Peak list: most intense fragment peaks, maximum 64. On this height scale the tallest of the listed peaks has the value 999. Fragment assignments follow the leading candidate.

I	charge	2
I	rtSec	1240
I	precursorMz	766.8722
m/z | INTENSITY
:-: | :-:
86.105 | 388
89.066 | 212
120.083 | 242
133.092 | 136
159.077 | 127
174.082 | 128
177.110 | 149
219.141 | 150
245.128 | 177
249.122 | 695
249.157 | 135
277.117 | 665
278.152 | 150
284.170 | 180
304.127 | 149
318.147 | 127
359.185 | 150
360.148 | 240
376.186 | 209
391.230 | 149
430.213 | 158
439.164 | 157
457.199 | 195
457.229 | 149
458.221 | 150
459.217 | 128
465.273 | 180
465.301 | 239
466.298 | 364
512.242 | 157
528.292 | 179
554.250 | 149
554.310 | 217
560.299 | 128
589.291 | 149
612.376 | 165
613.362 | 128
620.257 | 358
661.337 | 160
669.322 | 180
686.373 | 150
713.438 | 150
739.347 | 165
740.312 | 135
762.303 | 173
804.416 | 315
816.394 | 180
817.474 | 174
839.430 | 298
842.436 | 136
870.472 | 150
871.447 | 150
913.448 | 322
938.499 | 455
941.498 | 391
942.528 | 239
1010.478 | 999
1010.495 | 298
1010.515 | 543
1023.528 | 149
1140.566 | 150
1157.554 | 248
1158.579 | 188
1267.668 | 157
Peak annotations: {"249.122": "a2", "277.117": "b2", "913.448": "y7", "1010.495": "y8", "1157.554": "y9", "120.083": "F immonium", "376.186": "b3", "669.322": "y5", "816.394": "y6", "391.230": "y3", "457.229": "y7^2+"}
Suggested sequence: EFVFPPFDYPFK
Conf.: 90%
Cleavages seen: 7 of 11; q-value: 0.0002; Order not shown by the fragments: E1-F2, D8-Y9, P10-K12

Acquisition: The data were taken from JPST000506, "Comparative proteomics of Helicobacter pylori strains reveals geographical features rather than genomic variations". Sample conditions: organism: Helicobacter pylori. The protease used was trypsin.